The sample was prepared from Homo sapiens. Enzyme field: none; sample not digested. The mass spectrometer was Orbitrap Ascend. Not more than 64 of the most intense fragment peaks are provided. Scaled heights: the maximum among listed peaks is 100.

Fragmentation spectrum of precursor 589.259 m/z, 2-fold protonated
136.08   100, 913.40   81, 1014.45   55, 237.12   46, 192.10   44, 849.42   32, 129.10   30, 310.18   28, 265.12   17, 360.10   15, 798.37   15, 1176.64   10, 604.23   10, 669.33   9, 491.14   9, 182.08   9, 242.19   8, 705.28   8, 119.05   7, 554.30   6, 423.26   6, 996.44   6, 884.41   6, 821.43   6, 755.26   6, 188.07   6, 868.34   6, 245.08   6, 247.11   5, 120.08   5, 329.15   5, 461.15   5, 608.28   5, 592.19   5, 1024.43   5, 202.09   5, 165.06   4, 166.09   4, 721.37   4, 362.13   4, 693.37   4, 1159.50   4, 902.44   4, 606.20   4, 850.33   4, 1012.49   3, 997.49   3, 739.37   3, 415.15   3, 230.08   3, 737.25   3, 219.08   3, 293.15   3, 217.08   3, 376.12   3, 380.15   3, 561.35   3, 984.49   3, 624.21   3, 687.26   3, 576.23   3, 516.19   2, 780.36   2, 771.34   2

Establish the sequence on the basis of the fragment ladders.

The precursor's neutral mass is 1176.503 Da, given m/z 589.259 and charge 2+.

The y-ion series, read from the C-terminus, with a start of 19.018 (water plus a proton):
y1 182.08: +163.06 = Y
y2 310.18: +128.10 = K
y3 423.26: +113.08 = L/I
y4 554.30: +131.04 = M
y5 669.33: +115.03 = D
y6 798.37: +129.04 = E
y7 913.40: +115.03 = D
y8 1014.45: +101.05 = T
MH+ - last y ion: 163.06 = Y

The b series is read from the N-terminus and starts from a proton (1.007):
b2 265.12: +264.11 = a gap that may be T + Y (this step gives no order)
b3 380.15: +115.03 = D
b5 624.21: +244.06 = a gap that may be D + E (this step gives no order)
b6 755.26: +131.05 = M
b7 868.34: +113.08 = L/I
b8 996.44: +128.10 = K
Step from the last b ion to MH+ less water: 163.06 = Y

For the matched peptide, YTDEDMLKY, the calculated mass is 1176.501 Da. The steps do not tell L from I, so the letters chosen there are not shown by the ladders.

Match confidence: 99%
Explained peaks: 136.08 immonium Y | 182.08 y1 | 217.08 int TD | 237.12 a2 | 242.19 int LK | 245.08 int DE | 247.11 b2-H2O | 265.12 b2 | 293.15 y2-NH3 | 310.18 y2 | 360.10 int DED | 362.13 b3-H2O | 376.12 int EDM | 380.15 b3 | 423.26 y3 | 461.15 int TDED | 491.14 int DEDM | 554.30 y4 | 606.20 b5-H2O | 624.21 b5 | 669.33 y5 | 737.25 b6-H2O | 755.26 b6 | 780.36 y6-H2O | 798.37 y6 | 850.33 b7-H2O | 868.34 b7 | 913.40 y7 | 996.44 b8 | 1014.45 y8